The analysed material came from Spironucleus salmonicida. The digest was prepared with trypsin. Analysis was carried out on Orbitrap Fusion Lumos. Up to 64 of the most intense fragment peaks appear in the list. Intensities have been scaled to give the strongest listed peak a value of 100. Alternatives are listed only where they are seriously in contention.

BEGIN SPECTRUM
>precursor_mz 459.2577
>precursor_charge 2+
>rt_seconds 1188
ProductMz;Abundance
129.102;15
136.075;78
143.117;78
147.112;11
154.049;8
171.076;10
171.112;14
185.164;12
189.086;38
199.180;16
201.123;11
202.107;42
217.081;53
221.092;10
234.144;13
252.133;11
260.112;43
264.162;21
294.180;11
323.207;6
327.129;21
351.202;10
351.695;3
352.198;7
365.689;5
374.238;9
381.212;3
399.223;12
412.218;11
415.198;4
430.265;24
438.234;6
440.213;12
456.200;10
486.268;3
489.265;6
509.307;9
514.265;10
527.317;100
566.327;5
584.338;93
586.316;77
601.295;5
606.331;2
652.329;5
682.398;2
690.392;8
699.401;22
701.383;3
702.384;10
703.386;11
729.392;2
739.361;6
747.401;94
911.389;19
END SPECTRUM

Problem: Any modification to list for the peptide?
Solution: No.

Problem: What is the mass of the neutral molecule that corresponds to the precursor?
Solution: A neutral mass of 916.501 Da follows from (m/z − 1.00728) × 2.

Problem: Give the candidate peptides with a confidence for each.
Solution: GIYGPPVSK
P(correct): 0.99
Could also be: n/a

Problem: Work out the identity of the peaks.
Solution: 129.102: y(1)-H2O; 136.075: imm(Y); 143.117: a(2); 147.112: y(1); 171.112: b(2); 221.092: int. YG; 234.144: y(2); 252.133: int. GPP; 264.162: y(5)++; 294.180: int. PPV; 351.202: int. GPPV; 365.689: y(7)-NH3++; 381.212: int. PPVS; 415.198: int. YGPP; 430.265: y(4); 509.307: y(5)-H2O; 527.317: y(5); 566.327: y(6)-H2O; 584.338: y(6); 729.392: y(7)-H2O; 747.401: y(7)
Probably mixed in: SELPDNLK (2+), giving 217.081: b(2); 374.238: y(3); 489.265: y(4); 586.316: y(5); 699.401: y(6)